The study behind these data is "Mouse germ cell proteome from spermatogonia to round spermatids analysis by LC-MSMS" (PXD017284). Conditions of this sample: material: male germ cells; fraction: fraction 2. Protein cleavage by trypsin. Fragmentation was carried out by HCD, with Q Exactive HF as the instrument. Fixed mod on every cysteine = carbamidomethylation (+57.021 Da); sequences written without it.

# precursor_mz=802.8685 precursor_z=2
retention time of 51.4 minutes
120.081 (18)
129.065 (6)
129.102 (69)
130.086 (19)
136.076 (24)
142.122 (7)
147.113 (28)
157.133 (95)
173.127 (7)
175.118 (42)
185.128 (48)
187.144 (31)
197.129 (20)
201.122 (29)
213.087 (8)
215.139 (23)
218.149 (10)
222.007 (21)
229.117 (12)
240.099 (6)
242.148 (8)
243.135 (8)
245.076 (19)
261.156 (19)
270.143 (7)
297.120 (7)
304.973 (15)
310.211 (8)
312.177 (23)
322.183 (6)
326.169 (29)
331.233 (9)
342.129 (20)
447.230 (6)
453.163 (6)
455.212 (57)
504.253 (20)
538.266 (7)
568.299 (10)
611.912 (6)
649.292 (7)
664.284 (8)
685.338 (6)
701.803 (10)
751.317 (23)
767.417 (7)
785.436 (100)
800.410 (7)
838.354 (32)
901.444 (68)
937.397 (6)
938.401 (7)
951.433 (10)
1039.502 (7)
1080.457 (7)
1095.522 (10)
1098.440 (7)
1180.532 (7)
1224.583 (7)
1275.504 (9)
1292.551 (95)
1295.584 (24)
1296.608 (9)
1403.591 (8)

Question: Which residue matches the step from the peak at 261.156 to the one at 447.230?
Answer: Difference 186.074, in line with tryptophan (W) (residue mass 186.079).

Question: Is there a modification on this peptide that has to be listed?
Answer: Modifications to report: none.

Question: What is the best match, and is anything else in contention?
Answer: AIQPDELSSCGWNK
ID confidence: very strong

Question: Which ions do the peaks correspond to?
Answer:
a2 157.133
y11 1292.551
y1-H2O 129.102
int(PDEL) 455.212
b2 185.128
y7 838.354
y1 147.113
y6 751.317
y4 504.253
int(PDE) 342.129
y2 261.156
y1-NH3 130.086
y8 951.433
y12-H2O^2+ 701.803
y5 664.284
y12-NH3 1403.591
y3 447.230

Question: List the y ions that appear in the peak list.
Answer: y1, y2, y3, y4, y5, y6, y7, y8 and y11.

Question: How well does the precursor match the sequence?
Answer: The error is -4.7 ppm, given a calculated m/z of 802.8723.

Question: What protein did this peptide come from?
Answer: Ras-specific guanine nucleotide-releasing factor RalGPS2 (Ralgps2, Q9ERD6), residues 67 to 80.

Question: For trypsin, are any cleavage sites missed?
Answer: No site was missed.